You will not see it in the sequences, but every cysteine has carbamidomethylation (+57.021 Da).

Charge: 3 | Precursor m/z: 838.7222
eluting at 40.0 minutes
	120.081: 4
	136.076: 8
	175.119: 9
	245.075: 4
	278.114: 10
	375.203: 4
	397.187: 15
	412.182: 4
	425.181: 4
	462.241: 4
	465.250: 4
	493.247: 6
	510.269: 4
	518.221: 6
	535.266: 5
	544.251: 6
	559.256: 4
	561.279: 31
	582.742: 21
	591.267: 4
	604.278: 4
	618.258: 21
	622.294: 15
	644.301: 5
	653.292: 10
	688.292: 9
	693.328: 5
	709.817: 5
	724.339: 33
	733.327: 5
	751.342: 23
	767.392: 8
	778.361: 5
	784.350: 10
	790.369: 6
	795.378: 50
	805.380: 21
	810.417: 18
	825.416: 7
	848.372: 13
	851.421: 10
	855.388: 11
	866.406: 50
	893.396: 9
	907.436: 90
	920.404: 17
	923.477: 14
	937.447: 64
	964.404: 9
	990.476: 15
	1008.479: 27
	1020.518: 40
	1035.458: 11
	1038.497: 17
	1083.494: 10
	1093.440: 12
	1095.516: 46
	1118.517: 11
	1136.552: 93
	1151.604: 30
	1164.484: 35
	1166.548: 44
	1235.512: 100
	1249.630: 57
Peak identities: 175.119 y1 +R, 561.279 y4 +PAW(+31.99), 724.339 y5 +Y, 795.378 y6 +A, 866.406 y7 +A, 937.447 y8 +A, 1008.479 y9 +A, 1095.516 y10 +S, 1166.548 y11 +A, 920.404 b9, 518.221 b10^2 +D, 1164.484 b11 +E, 582.742 b11^2, 1235.512 b12 +A, 618.258 b12^2, 544.251 y4-17, 778.361 y6-17, 245.075 internal DE, 136.076 immonium Y
Shortlist:
- APHSPDSEVDEAIASAAAAYPAW(+31.99)R [fairly high]
Modifications: dioxidation on W23; Molecular formula: C109H160N30O39; Calculated mass: 2513.1459 Da; Matched intensity: 46%; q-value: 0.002; Measured neutral mass: 2513.145 Da; Residues the ladder does not order: A1-V9, P21-W23

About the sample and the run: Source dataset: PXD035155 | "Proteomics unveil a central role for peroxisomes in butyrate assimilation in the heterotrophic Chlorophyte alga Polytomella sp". Taxon: Polytomella sp. SAG 198.80. Sample conditions: strain: SAG 198.80; material: cells; medium: HBP medium with butyrate (1 gC/L); time: exponential growth phase. Protease for the digest: trypsin. The experiment used Q Exactive HF as its mass spectrometer.